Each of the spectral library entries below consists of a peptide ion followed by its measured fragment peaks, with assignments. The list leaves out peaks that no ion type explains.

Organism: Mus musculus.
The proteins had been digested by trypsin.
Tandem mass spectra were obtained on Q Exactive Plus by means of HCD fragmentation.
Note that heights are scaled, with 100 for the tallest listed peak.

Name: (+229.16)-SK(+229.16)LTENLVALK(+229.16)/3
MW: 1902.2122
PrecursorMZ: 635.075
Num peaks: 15
230.169 100 tag ion
337.732 5 b2++
376.274 58 y1+
394.274 6 b3++
444.798 8 b4++
445.297 9 b4++ 13C
489.359 28 y2+
509.319 18 b5++
560.395 37 y3+
566.340 61 b6++
622.882 28 b7++
629.404 6 precursor-NH3+++
659.464 19 y4+
672.417 13 b8++
707.934 9 b9++
Confidence in the match: very strong, 99%

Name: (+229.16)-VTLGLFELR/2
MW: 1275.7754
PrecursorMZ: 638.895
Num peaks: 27
102.055 5 E immonium
112.087 3 R-NH3 immonium
120.081 28 F immonium
158.092 12 y1-NH3+
175.119 52 y1+
187.144 3 int TL-CO
215.139 4 int TL
230.170 100 tag ion
271.176 10 y2-NH3+
272.160 6 int TLG
277.118 8 int FE
288.203 62 y2+
301.243 24 a1+
329.238 22 b1+
390.202 3 int LFE
430.286 14 b2+
515.375 3 a3+
543.369 8 b3+
600.391 27 b4+
629.891 4 precursor-H2O++
685.480 6 a5+
713.474 29 b5+
734.421 7 y6+
847.500 3 y7+
860.544 13 b6+
948.550 19 y8+
989.586 19 b7+
Confidence in the match: very strong, 99%

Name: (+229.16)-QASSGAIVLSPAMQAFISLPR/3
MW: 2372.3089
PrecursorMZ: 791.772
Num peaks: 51
104.053 3 M immonium
120.081 5 F immonium
141.102 13 int PA-CO
157.097 3 int SP-CO
169.096 19 int PA
175.118 10 y1+
185.091 6 int SP
185.164 5 int IV-CO
201.122 8 int LS
213.159 6 int IV
230.169 11 tag ion
238.118 3 int SPA-H2O
255.144 14 y2-NH3+
256.128 10 int SPA
260.105 5 int MQ
272.170 24 y2+
282.180 2 int VLS-H2O
300.136 6 int PAM
300.191 3 int VLS
330.233 3 a1+
331.141 6 int AMQ
358.227 9 b1+
385.254 10 y3+
428.195 8 int PAMQ
429.264 10 b2+
472.288 14 y4+
499.231 6 int PAMQA
516.296 4 b3+
585.321 2 b4-H2O+
585.369 9 y5+
603.326 3 b4+
642.336 2 b5-H2O+
646.299 3 int PAMQAF
660.348 29 b5+
703.389 15 a6+
731.385 100 b6+
732.439 8 y6+
803.474 15 y7+
816.474 8 a7+
844.468 68 b7+
914.502 4 y8-NH3+
931.530 13 y8+
943.536 29 b8+
1056.619 8 b9+
1062.573 8 y9+
1125.631 4 b10-H2O+
1133.608 7 y10+
1143.650 5 b10+
1230.661 30 y11+
1317.690 14 y12+
1430.779 5 y13+
Confidence in the match: very strong, 99%

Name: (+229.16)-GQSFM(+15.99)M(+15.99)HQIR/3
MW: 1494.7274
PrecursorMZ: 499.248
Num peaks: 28
101.071 4 Q immonium
110.071 47 H immonium
112.087 4 R-NH3 immonium
120.080 100 F immonium
158.092 9 y1-NH3+
175.118 49 y1+
230.169 55 tag ion
266.124 8 int HQ
277.163 29 y4++
287.190 14 b1+
288.202 18 y2+
387.254 9 a2+
398.248 4 y3-H2O+
399.233 9 y3-NH3+
415.248 35 b2+
416.260 27 y3+
474.285 21 a3+
477.915 9 precursor-CH4SO+++
478.249 16 precursor-CH4SO+++ 13C
484.270 22 b3-H2O+
485.253 4 b3-NH3+
502.280 71 b3+
536.291 4 y4-NH3+
553.318 36 y4+
621.353 28 a4+
636.354 25 y5-CH4SO+
649.348 31 b4+
732.383 14 b5-CH4SO+
Confidence in the match: very strong, 99%